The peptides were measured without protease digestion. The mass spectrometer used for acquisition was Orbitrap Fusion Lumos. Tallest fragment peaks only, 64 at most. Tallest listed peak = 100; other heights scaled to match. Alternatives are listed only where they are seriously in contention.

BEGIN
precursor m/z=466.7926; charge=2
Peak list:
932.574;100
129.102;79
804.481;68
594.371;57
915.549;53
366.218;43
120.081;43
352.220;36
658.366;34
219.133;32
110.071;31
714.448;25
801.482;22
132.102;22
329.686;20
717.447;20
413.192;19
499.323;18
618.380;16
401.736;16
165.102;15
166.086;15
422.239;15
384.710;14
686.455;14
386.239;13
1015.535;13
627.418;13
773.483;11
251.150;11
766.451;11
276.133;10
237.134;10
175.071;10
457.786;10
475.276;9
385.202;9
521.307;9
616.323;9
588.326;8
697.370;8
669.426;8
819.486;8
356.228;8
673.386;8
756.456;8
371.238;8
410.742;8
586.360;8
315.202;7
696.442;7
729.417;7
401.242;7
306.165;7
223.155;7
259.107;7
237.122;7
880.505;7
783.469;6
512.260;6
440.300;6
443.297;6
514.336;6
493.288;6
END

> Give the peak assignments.
132.102 is y1, 219.133 is y2, 306.165 is y3, 618.380 is y6, 717.447 is y7, 804.481 is y8, 315.202 is b3, 443.297 is b4, 514.336 is b5, 627.418 is b6, 714.448 is b7, 801.482 is b8, 401.242 is b8++, 696.442 is b7-H2O, 783.469 is b8-H2O, 686.455 is a7, 773.483 is a8, 457.786 is prec-H2O++, 932.574 is prec, 386.239 is int(SVKA)

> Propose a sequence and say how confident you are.
KSVKALSSL [near certain, 99%]